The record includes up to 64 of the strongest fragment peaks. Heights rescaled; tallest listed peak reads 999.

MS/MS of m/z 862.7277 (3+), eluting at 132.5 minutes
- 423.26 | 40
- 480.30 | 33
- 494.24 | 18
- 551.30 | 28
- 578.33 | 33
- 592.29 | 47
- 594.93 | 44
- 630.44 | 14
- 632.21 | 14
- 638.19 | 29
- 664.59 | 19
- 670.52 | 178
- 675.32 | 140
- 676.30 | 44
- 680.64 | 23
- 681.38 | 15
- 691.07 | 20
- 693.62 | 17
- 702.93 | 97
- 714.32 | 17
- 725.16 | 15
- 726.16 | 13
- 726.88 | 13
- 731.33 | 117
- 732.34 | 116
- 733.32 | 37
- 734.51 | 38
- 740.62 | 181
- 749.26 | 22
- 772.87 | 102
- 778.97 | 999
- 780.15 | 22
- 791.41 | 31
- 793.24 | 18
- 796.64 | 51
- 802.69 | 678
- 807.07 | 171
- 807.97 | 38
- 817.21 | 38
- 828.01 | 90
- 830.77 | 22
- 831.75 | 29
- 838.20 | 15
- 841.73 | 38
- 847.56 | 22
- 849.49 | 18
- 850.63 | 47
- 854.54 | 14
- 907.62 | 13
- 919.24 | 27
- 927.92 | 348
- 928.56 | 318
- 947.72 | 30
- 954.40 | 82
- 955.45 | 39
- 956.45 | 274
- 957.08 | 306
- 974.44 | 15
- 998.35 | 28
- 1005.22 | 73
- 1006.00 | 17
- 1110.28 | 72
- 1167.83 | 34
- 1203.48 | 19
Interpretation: [+229.1629]-C[+57.0215]SDAAGYPHATHDLEGPPLDAY (confidence 0.99)
Molecular formula: C110[13C]4H165N28[15N]O38S; Calculated monoisotopic mass: 2585.1696 Da; Mass error: -3.2 ppm; Matched intensity: 66%; Bonds covered: 13 of 21; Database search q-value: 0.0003; Neutral mass: 2585.161 Da; Residues the ladder does not order: C1-D3, A4-G6, P8-H9, A10-H12, L14-E15
Peak assignments:
| m/z | ion |
|---|---|
| 578.33 | y5 |
| 675.32 | y6 |
| 592.29 | b3 |
| 791.41 | b6 |
| 954.40 | b7 |
| 594.93 | b9^2 |
| 749.26 | b12^2 |
| 807.07 | b13^2 |
| 927.92 | b15^2 |
| 1005.22 | b17^2 |
| 670.52 | b17^3 |
| 702.93 | b18^3 |
| 1110.28 | b19^2 |
| 778.97 | b20^3 |
| 802.69 | b21^3 |
| 772.87 | b20-H2O^3 |
| 740.62 | b19^3 or b12-H2O^2 |
| 956.45 | b16^2 or y9-H2O |
| 676.30 | y6 iso1 |
| 955.45 | b7 iso1 |

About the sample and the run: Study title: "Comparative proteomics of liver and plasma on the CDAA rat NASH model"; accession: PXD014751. The biological material was derived from Rattus norvegicus. Sample conditions: strain: Han Wistar (RjHan:WI); time: 12 weeks on diet; diet: CDAA and CSAA animals mixed in one TMT plex. Cleavage enzyme: trypsin. Instrument: Orbitrap Fusion Lumos (fragmentation by CID). MS2 resolution: low (0.5 m/z tolerance).